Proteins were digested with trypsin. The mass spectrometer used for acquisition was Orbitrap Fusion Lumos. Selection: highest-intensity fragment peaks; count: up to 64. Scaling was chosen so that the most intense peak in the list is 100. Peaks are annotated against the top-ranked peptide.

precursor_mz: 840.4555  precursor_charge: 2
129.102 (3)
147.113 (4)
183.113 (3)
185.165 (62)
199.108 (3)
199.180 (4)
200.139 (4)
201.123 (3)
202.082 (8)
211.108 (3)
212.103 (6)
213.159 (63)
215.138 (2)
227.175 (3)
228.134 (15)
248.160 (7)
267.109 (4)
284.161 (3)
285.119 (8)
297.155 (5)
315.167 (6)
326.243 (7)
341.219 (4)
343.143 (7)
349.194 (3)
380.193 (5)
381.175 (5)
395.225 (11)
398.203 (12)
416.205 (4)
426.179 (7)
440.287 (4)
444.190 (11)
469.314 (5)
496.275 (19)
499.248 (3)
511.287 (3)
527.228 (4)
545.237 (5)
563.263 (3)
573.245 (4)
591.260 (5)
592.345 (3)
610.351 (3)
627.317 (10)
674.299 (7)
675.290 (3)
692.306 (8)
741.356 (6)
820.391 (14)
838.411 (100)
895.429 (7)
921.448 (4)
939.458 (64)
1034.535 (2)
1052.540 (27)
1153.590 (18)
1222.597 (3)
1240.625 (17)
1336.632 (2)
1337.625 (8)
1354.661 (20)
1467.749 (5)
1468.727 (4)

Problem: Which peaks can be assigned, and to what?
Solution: 147.113 [y1] | 248.160 [y2] | 395.225 [y3] | 496.275 [y4] | 627.317 [y5] | 741.356 [y6] | 838.411 [y7] | 939.458 [y8] | 1052.540 [y9] | 1153.590 [y10] | 1240.625 [y11] | 1354.661 [y12] | 1467.749 [y13] | 213.159 [b2] | 326.243 [b3] | 440.287 [b4] | 129.102 [y1-18] | 820.391 [y7-18] | 921.448 [y8-18] | 1034.535 [y9-18] | 1337.625 [y12-17] | 610.351 [b6-18] | 185.165 [a2] | 199.108 [TP internal] | 199.180 [II-28 internal] | 200.139 [IN-28 internal] | 202.082 [NS internal] | 212.103 [PN internal] | 215.138 [TI internal] | 227.175 [II internal] | 228.134 [IN internal] | 297.155 [INS-18 internal] | 315.167 [INS internal] | 341.219 [IIN internal] | 343.143 [PNM internal] | 444.190 [TPNM internal] | 591.260 [PNMTF internal] | 692.306 [PNMTFT internal]

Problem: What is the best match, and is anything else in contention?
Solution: VIINSTITPNMTFTK
P(correct): 0.99

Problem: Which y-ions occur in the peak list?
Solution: y1, y2, y3, y4, y5, y6, y7, y8, y9, y10, y11, y12 and y13.

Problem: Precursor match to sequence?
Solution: The mass error is 0.0 ppm, as the calculated m/z is 840.4555.

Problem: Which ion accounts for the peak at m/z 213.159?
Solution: m/z: 213.159 | Ion: b2 | Description: the first 2 residues (VI), charge 1+